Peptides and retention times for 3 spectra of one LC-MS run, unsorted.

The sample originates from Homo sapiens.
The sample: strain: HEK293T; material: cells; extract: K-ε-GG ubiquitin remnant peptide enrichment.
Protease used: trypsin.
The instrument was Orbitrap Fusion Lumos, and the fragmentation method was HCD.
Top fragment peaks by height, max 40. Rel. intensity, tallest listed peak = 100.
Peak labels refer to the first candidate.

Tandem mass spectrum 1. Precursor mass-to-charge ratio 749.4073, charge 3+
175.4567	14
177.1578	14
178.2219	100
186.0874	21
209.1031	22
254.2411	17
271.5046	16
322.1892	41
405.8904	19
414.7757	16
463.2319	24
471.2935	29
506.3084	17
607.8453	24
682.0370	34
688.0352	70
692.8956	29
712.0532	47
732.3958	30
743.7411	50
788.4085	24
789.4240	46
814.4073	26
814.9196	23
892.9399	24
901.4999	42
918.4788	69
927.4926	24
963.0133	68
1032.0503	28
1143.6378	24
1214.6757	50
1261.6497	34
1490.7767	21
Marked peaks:
y6: 732.3958
y7 +G: 789.4240
y8 +E: 918.4788
y10 +TK(+114.04): 1261.6497
y12 +TQ: 1490.7767
y13^2 +H: 814.4073
y15^2 +LL: 927.4926
y16^2 +A: 963.0133
y17^3 +H: 688.0352
b3 +LAH: 322.1892
b5 +AL: 506.3084
b14-17^2: 814.9196
precursor-17^3: 743.7411
Sequence: LAHALLHTQTK(+114.04)EGMELLAR - high
RT: 61.1 min

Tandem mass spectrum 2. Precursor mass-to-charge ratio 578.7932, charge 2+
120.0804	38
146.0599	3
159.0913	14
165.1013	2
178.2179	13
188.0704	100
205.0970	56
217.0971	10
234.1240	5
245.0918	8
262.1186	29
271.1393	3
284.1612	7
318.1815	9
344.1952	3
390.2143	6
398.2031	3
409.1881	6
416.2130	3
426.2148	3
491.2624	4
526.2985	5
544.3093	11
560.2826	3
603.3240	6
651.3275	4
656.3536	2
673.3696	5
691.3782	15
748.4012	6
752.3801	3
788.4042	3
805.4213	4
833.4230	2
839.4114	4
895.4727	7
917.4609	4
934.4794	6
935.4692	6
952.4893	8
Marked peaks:
y1 +W: 205.0970
y2 +L: 318.1815
y5 +K(+114.04)TS: 748.4012
y6 +F: 895.4727
b2 +FN: 262.1186
b3 +F: 409.1881
b4 +K(+114.04): 651.3275
b5 +T: 752.3801
b6 +S: 839.4114
b7 +L: 952.4893
b2-17: 245.0918
b7-18: 934.4794
b7-17: 935.4692
a2: 234.1240
int. K(+114.04)T: 344.1952
int. FK(+114.04): 390.2143
int. FK(+114.04)T: 491.2624
int. K(+114.04)TSL: 544.3093
imm(F): 120.0804
imm(W): 159.0913
Sequence: FNFK(+114.04)TSLW - high
RT: 80.9 min

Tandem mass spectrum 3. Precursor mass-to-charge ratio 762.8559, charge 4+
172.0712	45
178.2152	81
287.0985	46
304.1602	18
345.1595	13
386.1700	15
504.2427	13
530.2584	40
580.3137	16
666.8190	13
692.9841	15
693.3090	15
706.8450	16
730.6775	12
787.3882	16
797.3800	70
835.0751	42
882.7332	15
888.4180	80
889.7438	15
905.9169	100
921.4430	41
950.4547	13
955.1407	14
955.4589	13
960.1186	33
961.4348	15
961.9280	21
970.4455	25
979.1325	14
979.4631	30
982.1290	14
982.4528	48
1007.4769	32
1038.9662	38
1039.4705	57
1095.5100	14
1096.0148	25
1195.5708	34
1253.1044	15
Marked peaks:
y2 +ER: 304.1602
y4 +PE: 530.2584
y6 +EK: 787.3882
y7 +Y: 950.4547
y8 +G: 1007.4769
y8^2: 504.2427
y10^2 +K(+114.04)Y: 706.8450
y14^2: 905.9169
y15^2 +E: 970.4455
y16^2 +H: 1038.9662
y16^3: 692.9841
y17^2 +L: 1095.5100
y17^3: 730.6775
y19^2 +SI: 1195.5708
y19^3: 797.3800
y20^3 +I: 835.0751
y21^3 +C(+57.02): 888.4180
y22^3 +V: 921.4430
b2 +NG: 172.0712
b3 +D: 287.0985
b4 +V: 386.1700
y15-18^2: 961.4348
y15-17^2: 961.9280
b9-17: 955.4589
y16^2+i: 1039.4705
y17^2+i: 1096.0148
Sequence: NGDVC(+57.02)ISILHEPGEDK(+114.04)YGYEKPEER - high
RT: 62.0 min